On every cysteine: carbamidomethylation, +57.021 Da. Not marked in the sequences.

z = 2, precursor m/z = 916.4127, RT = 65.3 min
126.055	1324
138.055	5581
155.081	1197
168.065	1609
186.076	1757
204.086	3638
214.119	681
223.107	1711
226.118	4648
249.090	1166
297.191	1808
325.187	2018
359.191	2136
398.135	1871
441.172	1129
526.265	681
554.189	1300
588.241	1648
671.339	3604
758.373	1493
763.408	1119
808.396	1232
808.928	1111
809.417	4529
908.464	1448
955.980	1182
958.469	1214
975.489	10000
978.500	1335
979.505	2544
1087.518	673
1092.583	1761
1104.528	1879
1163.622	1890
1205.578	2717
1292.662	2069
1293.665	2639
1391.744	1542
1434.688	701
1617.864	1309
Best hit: SYM(+15.99)TQTEPDNNFLQK
Conf.: 0.90
Modifications: oxidation on M3
Chemical formula: C78H118N20O29S
Theoretical neutral mass: 1830.8094 Da
Share of listed intensity explained: 29%
Bond coverage: 5 of 14
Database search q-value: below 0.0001
Precursor neutral mass: 1830.811 Da
Labelled peaks:
- 223.107: a(2)
- 398.135: b(3)
- 441.172: PDNN internal
- 588.241: PDNNF internal
- 763.408: y(6)
- 958.469: y(8)-NH3
- 975.489: y(8)
- 1104.528: y(9)
- 1205.578: y(10)
- 1434.688: y(12)
Probable co-eluting peptide: VNPGAVEAIAVHPTNPDK, 2+, precursor 914.98. Ions: b(2) 214.119, y(3) 359.191, y(6) 671.339, y(7) 808.396, y(9) 978.500

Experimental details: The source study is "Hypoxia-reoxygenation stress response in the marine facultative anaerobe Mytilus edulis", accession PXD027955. Sample species: Mytilus edulis. Sample details: material: digestive gland mitochondria; extract: phosphoprotein enrichment; treatment: hypoxia-reoxygenation (10 min anoxia, 15 min reoxygenation). The protease here was trypsin. The measurements were made on Q Exactive.